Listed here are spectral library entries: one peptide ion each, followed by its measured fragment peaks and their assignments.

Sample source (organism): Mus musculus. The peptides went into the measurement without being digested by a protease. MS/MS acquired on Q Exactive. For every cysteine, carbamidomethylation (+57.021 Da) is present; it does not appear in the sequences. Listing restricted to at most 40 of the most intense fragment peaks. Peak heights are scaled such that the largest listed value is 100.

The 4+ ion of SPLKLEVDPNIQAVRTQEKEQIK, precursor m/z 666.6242
1781.980 / 100 (y15)
1457.806 / 98 (y12)
2663.469 / 81 (precursor)
1329.746 / 51 (y11)
1570.889 / 46 (y13)
882.493 / 43 (b8)
2646.436 / 33
1764.962 / 29 (y15-NH3)
359.028 / 28
1093.592 / 24 (b10)
1440.786 / 22 (y12-NH3)
1684.937 / 20 (y14)
129.102 / 16 (y1-H2O)
429.088 / 14
1695.901 / 13
212.103 / 11 (int PN)
1258.715 / 10 (y10)
1467.795 / 10
1101.588 / 10
3194.548 / 9
355.070 / 9
668.399 / 8 (b6)
2263.018 / 8
767.470 / 8 (b7)
230.113 / 8 (int TQ)
215.139 / 7 (int LE-CO)
1089.540 / 7
889.461 / 7
1747.921 / 7
2366.292 / 7 (y20)
243.134 / 6 (int LE)
818.430 / 6
1311.725 / 6 (y11-H2O)
1667.895 / 6 (y14-NH3)
185.092 / 6 (b2)
136.076 / 5
1268.682 / 5
239.154 / 5
2536.362 / 5
1159.635 / 5 (y9)
Match confidence: high

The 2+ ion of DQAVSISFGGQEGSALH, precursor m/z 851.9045
315.129 / 100 (b3)
1089.490 / 75 (y11)
1289.602 / 67 (y13)
244.092 / 67 (b2)
855.393 / 37 (y9)
1002.461 / 26 (y10)
120.081 / 25 (imm(F))
129.102 / 23
497.233 / 19
414.197 / 17 (b4)
1702.845 / 16
311.145 / 15
932.475 / 15
798.368 / 14 (y8)
136.075 / 13
932.810 / 13
932.149 / 13
1202.580 / 12 (y12)
110.072 / 10 (imm(H))
484.254 / 10 (y5)
133.060 / 10
483.217 / 10 (b5-H2O)
386.202 / 9 (a4)
1071.490 / 8 (y11-H2O)
501.228 / 8 (b5)
596.305 / 7 (b6-H2O)
155.081 / 7
216.097 / 7 (a2)
1388.659 / 6
138.055 / 6
426.198 / 6
933.134 / 6
101.071 / 6 (imm(Q))
397.172 / 5 (b4-NH3)
201.123 / 5 (int SI)
187.107 / 5 (int VS)
240.134 / 5
613.292 / 5 (y6)
227.065 / 5 (b2-NH3)
317.175 / 5
Match confidence: high

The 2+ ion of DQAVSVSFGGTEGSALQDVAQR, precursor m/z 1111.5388
1388.667 / 100 (y14)
315.128 / 89 (b3)
1808.873 / 66 (y18)
1622.774 / 66 (y16)
483.217 / 62 (b5-H2O)
1623.751 / 56
1044.536 / 55 (y10)
1535.729 / 54 (y15)
244.092 / 50 (b2)
374.212 / 32 (y3)
414.196 / 28 (b4)
829.448 / 24 (y7)
1331.648 / 23 (y13)
204.086 / 22
716.364 / 22 (y6)
582.287 / 21 (b6-H2O)
138.054 / 20
473.282 / 20 (y4)
588.310 / 19 (y5)
1173.583 / 17 (y11)
1274.610 / 17
501.229 / 15 (b5)
126.055 / 15
120.080 / 14 (imm(F))
1332.626 / 14
129.102 / 13
900.489 / 13 (y8)
175.118 / 12 (y1)
303.176 / 12 (y2)
531.217 / 11
168.065 / 10
1174.561 / 10
186.075 / 9
136.075 / 9
687.327 / 8 (b7)
466.191 / 8
386.202 / 8 (a4)
1390.652 / 8
1721.805 / 8
600.295 / 6 (b6)
Match confidence: high

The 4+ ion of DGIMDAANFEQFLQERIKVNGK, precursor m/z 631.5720
120.080 / 100 (imm(F))
1588.870 / 76 (y13)
129.102 / 75 (y1-H2O)
1849.975 / 53 (y15)
1735.938 / 53 (y14)
1459.838 / 51 (y12)
136.075 / 40
1921.020 / 38 (y16)
2107.064 / 28 (y18)
286.138 / 27 (b3)
110.071 / 26
207.098 / 25
1992.054 / 24 (y17)
1331.767 / 22 (y11)
247.074 / 18 (int MD)
102.055 / 16 (imm(E))
951.526 / 14
187.143 / 13
159.091 / 13
318.110 / 13 (int MDA)
187.071 / 12 (int DA)
1184.700 / 11 (y10)
731.403 / 10
258.143 / 10 (a3)
133.060 / 9
1407.769 / 9
159.076 / 9 (int DA-CO)
657.887 / 9 (y11-NH3++)
101.069 / 9 (imm(Q))
925.491 / 8 (y15++)
844.444 / 8
1670.882 / 8
115.087 / 8
536.312 / 8 (y9++)
807.420 / 7
215.138 / 7
579.318 / 7 (y14+++)
309.154 / 7
721.900 / 7 (y12-NH3++)
777.430 / 7
Match confidence: high

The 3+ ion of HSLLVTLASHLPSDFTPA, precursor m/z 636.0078
187.108 / 100 (y2)
1471.782 / 26 (b14)
1172.680 / 22 (b11)
110.072 / 21 (imm(H))
120.081 / 17 (imm(F))
1701.900 / 14 (b16-H2O)
225.098 / 14 (b2)
1059.593 / 12 (b10)
1041.577 / 11 (b10-H2O)
1618.862 / 9 (b15)
1719.908 / 8 (b16)
1590.862 / 8 (a15)
129.103 / 8
300.119 / 7 (int PSD)
451.267 / 7 (b4)
1453.780 / 7 (b14-H2O)
530.225 / 6
1629.743 / 6
1675.896 / 6
550.335 / 6 (b5)
338.182 / 5 (b3)
835.507 / 5 (b8)
1031.589 / 5
922.537 / 5 (b9)
1154.665 / 4 (b11-H2O)
136.076 / 4
623.352 / 4
1683.885 / 4
419.193 / 4
447.187 / 4 (int PSDF)
904.528 / 4 (b9-H2O)
722.419 / 3
201.124 / 3 (int SL)
342.203 / 3
229.118 / 3
1691.906 / 3 (a16)
207.088 / 3 (b2-H2O)
651.381 / 3 (b6)
1600.847 / 3 (b15-H2O)
288.156 / 3 (y3)
Match confidence: high